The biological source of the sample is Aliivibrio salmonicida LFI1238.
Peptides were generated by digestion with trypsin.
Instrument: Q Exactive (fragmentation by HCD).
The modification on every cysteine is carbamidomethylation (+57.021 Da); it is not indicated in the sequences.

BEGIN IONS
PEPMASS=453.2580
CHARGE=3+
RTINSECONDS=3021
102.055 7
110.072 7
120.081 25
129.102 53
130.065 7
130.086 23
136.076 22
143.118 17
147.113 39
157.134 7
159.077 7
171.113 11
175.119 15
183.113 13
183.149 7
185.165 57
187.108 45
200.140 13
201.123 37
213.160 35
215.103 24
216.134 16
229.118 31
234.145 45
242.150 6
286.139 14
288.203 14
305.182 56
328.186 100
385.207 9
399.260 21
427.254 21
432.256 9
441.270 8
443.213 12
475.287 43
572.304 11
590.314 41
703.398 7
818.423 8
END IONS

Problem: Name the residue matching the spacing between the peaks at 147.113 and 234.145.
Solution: It works out to 87.032, which fits serine (S) (residue mass 87.032).

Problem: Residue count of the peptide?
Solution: Residues: 13.

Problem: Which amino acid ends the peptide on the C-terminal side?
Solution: K (lysine).

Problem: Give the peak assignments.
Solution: 129.102 [y1-H2O], 130.086 [y1-NH3], 143.118 [int. GI-CO], 147.113 [y1], 159.077 [int. AS], 171.113 [int. GI], 185.165 [a2], 187.108 [int. DV-CO], 201.123 [y4-NH3++], 213.160 [b2], 215.103 [int. DV], 216.134 [y2-H2O], 229.118 [int. LD], 234.145 [y2], 242.150 [int. GIA], 286.139 [int. LDG], 305.182 [y3], 328.186 [b3], 399.260 [a4], 427.254 [b4], 441.270 [int. LDVL], 443.213 [int. DVLD], 475.287 [y5], 572.304 [y6-H2O], 590.314 [y6], 703.398 [y7], 818.423 [y8]

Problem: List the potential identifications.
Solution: VLDVLDLDGIASK
Certainty: confident, 99%

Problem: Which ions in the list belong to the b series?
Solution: b2, b3 and b4.

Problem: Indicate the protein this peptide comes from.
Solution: Arginine--tRNA ligase (argS, B6EI57), residues 62 to 74.

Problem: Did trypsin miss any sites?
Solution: No.